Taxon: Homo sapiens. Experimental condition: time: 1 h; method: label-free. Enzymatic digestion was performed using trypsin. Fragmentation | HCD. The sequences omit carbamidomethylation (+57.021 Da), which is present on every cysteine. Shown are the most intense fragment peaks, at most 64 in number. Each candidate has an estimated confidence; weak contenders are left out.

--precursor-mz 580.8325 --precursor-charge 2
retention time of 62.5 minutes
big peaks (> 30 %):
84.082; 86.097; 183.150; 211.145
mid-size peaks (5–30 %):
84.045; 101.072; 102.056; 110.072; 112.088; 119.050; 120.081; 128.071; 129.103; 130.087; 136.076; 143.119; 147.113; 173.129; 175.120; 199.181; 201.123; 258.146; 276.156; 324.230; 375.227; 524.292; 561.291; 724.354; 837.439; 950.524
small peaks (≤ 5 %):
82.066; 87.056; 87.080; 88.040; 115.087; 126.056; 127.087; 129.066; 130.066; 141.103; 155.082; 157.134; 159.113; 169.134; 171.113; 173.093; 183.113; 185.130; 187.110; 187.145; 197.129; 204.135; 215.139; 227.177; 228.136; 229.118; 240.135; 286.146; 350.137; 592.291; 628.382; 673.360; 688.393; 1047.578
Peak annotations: 147.113 y1 +K, 276.156 y2 +E, 375.227 y3 +V, 561.291 y5 +GE, 724.354 y6 +Y, 837.439 y7 +L, 950.524 y8 +I, 1047.578 y9 +P, 524.292 y9^2, 211.145 b2 +IP, 324.230 b3 +I, 129.103 y1-18, 130.087 y1-17, 258.146 y2-18, 183.150 a2, 199.181 int IL-28, 201.123 int EV-28, 227.177 int IL, 229.118 int EV, 350.137 int YGE, 673.360 int PILYGE, 84.045 Imm-E-18, 84.082 Imm-K-17, 86.097 Imm-L/I, 102.056 Imm-E, 136.076 Imm-Y
Possible identities:
- IPILYGEVEK: confident, 99%
Molecular formula: C55H89N11O16
Precursor mass error: +1.4 ppm
Matched intensity: 73%
Cleavages seen: 8 of 9
Residues whose order the peaks leave open: G6-E7